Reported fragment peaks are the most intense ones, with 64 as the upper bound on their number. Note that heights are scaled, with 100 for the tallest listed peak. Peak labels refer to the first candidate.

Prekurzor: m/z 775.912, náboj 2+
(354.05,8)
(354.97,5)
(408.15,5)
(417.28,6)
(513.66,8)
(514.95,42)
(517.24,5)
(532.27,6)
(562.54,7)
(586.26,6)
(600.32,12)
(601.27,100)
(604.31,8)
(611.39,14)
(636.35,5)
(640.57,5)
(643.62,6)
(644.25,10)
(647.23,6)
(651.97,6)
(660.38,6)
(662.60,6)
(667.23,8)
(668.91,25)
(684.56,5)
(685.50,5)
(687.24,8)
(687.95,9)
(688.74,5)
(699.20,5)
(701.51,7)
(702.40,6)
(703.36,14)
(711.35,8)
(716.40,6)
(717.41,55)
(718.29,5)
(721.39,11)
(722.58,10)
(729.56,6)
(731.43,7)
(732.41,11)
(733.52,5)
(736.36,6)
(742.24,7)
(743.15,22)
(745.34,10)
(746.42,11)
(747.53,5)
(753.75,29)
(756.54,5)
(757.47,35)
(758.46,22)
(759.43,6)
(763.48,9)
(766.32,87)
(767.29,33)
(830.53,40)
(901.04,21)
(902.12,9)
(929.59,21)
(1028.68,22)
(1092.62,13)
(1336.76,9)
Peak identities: {"y7": 717.41, "y8": 830.53, "y12 2+": 668.91, "y9": 929.59, "y11 2+": 611.39, "b6-H2O": 703.36, "y10": 1092.62, "b6": 721.39, "y12": 1336.76, "b5-H2O": 604.31, "y5": 532.27, "y6": 660.38, "y4": 417.28, "y7 13C": 718.29}
Suggested sequence: TLDEYVIGQDAAKK
Estimated probability: 99%
PTMs: none | Share of listed intensity explained: 25% | Bond coverage: 9 of 13 | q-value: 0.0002 | Species: Acidithiobacillus caldus | Precursor neutral mass: 1549.809 Da

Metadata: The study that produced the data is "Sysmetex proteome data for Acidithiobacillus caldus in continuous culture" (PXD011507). Sample: Acidithiobacillus caldus. Recorded for this sample: strain: DSM 8584; genome: GCF_000175575.2; setting: axenic continuous culture, 38 °C; medium: Mackintosh basal salt medium with 5 mM potassium tetrathionate, pH 2.0. Proteins were proteolysed with trypsin. Instrument used: LTQ Orbitrap Elite. Fragmentation used: CID. MS2 resolution: low (0.5 m/z tolerance).